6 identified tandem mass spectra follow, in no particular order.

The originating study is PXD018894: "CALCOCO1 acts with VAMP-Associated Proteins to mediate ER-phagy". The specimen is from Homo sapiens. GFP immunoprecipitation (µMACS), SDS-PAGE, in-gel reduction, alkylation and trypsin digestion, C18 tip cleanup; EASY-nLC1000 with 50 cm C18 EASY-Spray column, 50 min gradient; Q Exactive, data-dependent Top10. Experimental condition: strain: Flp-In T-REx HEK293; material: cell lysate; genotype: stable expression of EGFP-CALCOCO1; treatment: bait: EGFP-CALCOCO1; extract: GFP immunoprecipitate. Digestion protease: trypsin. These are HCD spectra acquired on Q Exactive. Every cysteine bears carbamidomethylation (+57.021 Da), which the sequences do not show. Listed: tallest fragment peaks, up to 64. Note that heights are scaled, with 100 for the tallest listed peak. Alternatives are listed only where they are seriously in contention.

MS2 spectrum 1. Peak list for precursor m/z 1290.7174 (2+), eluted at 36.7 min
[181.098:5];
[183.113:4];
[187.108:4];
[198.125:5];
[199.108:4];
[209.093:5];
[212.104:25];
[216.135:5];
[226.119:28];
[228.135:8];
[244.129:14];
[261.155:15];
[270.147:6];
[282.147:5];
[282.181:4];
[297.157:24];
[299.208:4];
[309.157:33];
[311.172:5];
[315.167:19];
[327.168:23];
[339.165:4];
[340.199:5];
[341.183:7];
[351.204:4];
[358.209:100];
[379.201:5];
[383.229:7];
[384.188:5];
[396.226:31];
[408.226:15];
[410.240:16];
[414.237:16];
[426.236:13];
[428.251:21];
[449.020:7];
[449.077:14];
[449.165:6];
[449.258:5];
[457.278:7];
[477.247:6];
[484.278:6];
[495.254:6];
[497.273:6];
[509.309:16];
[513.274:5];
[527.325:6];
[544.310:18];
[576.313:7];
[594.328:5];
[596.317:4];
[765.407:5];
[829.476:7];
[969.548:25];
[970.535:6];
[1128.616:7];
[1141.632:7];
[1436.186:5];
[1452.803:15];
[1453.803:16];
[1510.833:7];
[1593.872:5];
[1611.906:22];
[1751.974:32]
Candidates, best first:
#1 LSVGAVSSKPTTPTIATPQTVSVPNK (fairly confident)
Formula: C113H194N30O38
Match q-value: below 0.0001
Residues whose order the peaks leave open: L1-A5, S7-K9, P10-T12, P13-I15, P18-V21, N25-K26
Fragment assignments:
m/z 261.155: y2
m/z 358.209: y3
m/z 457.278: y4
m/z 544.310: y5
m/z 969.548: y9
m/z 1141.632: y11
m/z 1452.803: y14
m/z 1751.974: y17
m/z 428.251: b5
m/z 527.325: b6
m/z 829.476: b9
m/z 1128.616: b12
m/z 1510.833: b16
m/z 1611.906: b17
m/z 244.129: y2-NH3
m/z 340.199: y3-H2O
m/z 341.183: y3-NH3
m/z 183.113: b2-H2O
m/z 282.181: b3-H2O
m/z 410.240: b5-H2O
m/z 509.309: b6-H2O
m/z 1593.872: b17-H2O
m/z 181.098: int PT-H2O
m/z 187.108: int SV
m/z 198.125: int PQ-CO
m/z 199.108: int PT
m/z 212.104: int PN
m/z 216.135: int SK
m/z 226.119: int PQ
m/z 228.135: int VGA
m/z 270.147: int ATP
m/z 309.157: int TPQ-H2O
m/z 311.172: int VPN
m/z 315.167: int SVGA
m/z 327.168: int TPQ
m/z 383.229: int PTIA
m/z 414.237: int SKPT
m/z 426.236: int PQTV
m/z 484.278: int PTIAT
m/z 1453.803: y14 13C

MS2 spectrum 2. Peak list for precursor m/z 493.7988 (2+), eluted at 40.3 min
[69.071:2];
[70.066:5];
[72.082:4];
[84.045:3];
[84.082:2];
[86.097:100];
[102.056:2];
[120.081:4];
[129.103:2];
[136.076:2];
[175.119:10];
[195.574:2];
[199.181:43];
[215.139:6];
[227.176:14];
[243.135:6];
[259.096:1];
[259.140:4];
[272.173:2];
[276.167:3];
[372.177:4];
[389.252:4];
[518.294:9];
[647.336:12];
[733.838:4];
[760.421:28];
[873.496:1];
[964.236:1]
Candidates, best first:
#1 LILEEITR (confident)
Formula: C44H79N11O14
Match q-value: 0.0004
Residues whose order the peaks leave open: none
Fragment assignments:
m/z 175.119: y1
m/z 276.167: y2
m/z 389.252: y3
m/z 518.294: y4
m/z 647.336: y5
m/z 760.421: y6
m/z 227.176: b2
m/z 259.140: y2-NH3
m/z 199.181: a2
m/z 215.139: int IT
m/z 243.135: int LE
m/z 372.177: int LEE
m/z 84.045: Imm-E-H2O
m/z 86.097: Imm-L/I
m/z 102.056: Imm-E

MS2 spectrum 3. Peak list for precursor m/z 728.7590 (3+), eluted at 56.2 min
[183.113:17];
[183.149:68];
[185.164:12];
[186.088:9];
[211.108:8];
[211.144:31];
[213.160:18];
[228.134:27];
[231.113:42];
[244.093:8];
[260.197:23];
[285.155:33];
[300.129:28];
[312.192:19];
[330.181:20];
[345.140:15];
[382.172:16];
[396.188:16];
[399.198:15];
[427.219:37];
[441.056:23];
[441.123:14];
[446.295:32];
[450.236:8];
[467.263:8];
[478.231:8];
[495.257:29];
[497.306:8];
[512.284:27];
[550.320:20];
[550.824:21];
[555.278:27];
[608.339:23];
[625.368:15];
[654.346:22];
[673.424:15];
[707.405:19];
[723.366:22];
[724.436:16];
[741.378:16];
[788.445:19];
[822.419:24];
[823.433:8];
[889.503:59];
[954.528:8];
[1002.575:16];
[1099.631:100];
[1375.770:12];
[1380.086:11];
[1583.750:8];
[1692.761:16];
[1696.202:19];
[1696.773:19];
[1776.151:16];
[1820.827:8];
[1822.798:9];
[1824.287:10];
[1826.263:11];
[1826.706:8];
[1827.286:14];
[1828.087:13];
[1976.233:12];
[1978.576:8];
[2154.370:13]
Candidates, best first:
#1 LNGQVLVFTLPLTDQVSVIK (confident)
Formula: C101H170N24O29
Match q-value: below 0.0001
Residues whose order the peaks leave open: L1-N2, Q4-V5, F8-L10, Q15-V16, S17-V18, I19-K20
Fragment assignments:
m/z 260.197: y2
m/z 446.295: y4
m/z 673.424: y6
m/z 788.445: y7
m/z 889.503: y8
m/z 1002.575: y9
m/z 1099.631: y10
m/z 550.320: y10^2
m/z 228.134: b2
m/z 285.155: b3
m/z 512.284: b5
m/z 625.368: b6
m/z 724.436: b7
m/z 211.108: b2-NH3
m/z 396.188: b4-NH3
m/z 495.257: b5-NH3
m/z 608.339: b6-NH3
m/z 707.405: b7-NH3
m/z 954.528: b9-H2O
m/z 300.129: int NGQ
m/z 312.192: int TLP
m/z 345.140: int TDQ
m/z 399.198: int NGQV
m/z 427.219: int PLTD
m/z 555.278: int PLTDQ
m/z 654.346: int PLTDQV
m/z 550.824: y10^2 13C

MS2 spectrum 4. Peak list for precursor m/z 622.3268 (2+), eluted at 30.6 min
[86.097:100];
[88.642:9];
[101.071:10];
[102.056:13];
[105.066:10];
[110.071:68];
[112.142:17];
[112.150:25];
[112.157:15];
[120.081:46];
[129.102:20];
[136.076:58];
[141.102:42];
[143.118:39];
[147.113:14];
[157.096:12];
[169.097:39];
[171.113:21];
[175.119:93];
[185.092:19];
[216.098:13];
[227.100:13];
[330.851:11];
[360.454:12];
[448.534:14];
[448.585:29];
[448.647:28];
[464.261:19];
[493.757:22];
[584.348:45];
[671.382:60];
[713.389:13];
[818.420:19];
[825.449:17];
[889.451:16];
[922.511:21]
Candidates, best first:
#1 GLSPAM(ox)SPALQR (confident)
Formula: C52H90N16O17S
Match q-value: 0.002
Residues whose order the peaks leave open: G1-L2, P8-Q11
Fragment assignments:
m/z 175.119: y1
m/z 584.348: y5
m/z 671.382: y6
m/z 818.420: y7
m/z 889.451: y8
m/z 493.757: y9^2
m/z 171.113: b2
m/z 922.511: y9-CH4SO
m/z 143.118: a2
m/z 141.102: int PA-CO
m/z 157.096: int SP-CO
m/z 169.097: int PA
m/z 185.092: int SP
m/z 86.097: Imm-L/I
m/z 101.071: Imm-Q

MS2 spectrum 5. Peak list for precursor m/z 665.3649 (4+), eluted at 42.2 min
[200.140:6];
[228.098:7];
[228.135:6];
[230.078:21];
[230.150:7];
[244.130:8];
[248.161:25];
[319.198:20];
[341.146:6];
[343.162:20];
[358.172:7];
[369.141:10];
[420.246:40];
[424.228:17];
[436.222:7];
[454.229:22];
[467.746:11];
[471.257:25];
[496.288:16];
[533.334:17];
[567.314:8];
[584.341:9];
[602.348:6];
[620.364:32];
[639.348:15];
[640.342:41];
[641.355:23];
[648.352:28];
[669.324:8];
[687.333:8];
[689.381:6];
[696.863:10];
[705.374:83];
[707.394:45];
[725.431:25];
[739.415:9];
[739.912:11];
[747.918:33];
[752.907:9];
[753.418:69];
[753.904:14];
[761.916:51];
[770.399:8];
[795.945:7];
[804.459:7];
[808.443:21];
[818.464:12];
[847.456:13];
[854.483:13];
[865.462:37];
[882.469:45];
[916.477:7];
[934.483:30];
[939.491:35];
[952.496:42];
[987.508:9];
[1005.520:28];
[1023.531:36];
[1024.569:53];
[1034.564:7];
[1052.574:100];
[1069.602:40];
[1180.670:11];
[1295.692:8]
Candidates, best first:
#1 RPLESGIEGLKDNLLASGTSSLTATK (confident)
Formula: C113H196N32O41
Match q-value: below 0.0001
Residues whose order the peaks leave open: R1-E4, S5-G6, I7-E8, T25-K26
Fragment assignments:
m/z 248.161: y2
m/z 319.198: y3
m/z 420.246: y4
m/z 533.334: y5
m/z 620.364: y6
m/z 707.394: y7
m/z 808.443: y8
m/z 865.462: y9
m/z 952.496: y10
m/z 1023.531: y11
m/z 496.288: b4
m/z 640.342: b6
m/z 882.469: b8
m/z 939.491: b9
m/z 1052.574: b10
m/z 1180.670: b11
m/z 1295.692: b12
m/z 648.352: b12^2
m/z 705.374: b13^2
m/z 761.916: b14^2
m/z 818.464: b15^2
m/z 230.150: y2-H2O
m/z 602.348: y6-H2O
m/z 689.381: y7-H2O
m/z 847.456: y9-H2O
m/z 424.228: y9-H2O^2
m/z 934.483: y10-H2O
m/z 467.746: y10-H2O^2
m/z 1005.520: y11-H2O
m/z 1034.564: b10-H2O
m/z 639.348: b12-H2O^2
m/z 696.863: b13-NH3^2
m/z 752.907: b14-H2O^2
m/z 200.140: int NL-CO
m/z 228.135: int NL
m/z 230.078: int DN
m/z 244.130: int KD
m/z 343.162: int DNL
m/z 358.172: int KDN
m/z 471.257: int LKDN

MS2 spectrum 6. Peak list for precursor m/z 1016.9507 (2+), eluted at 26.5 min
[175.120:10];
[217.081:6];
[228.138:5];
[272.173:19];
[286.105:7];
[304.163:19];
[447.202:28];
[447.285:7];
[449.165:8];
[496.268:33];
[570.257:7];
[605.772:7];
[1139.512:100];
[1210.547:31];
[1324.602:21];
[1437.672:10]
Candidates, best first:
#1 EYSSELNAPSQESDSHPR (fairly confident)
Formula: C83H125N25O35
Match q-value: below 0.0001
Residues whose order the peaks leave open: E1-E5, P9-D14, S15-H16
Fragment assignments:
m/z 175.120: y1
m/z 272.173: y2
m/z 496.268: y4
m/z 1139.512: y10
m/z 570.257: y10^2
m/z 1210.547: y11
m/z 605.772: y11^2
m/z 1324.602: y12
m/z 1437.672: y13
m/z 449.165: b4-H2O
m/z 217.081: int SE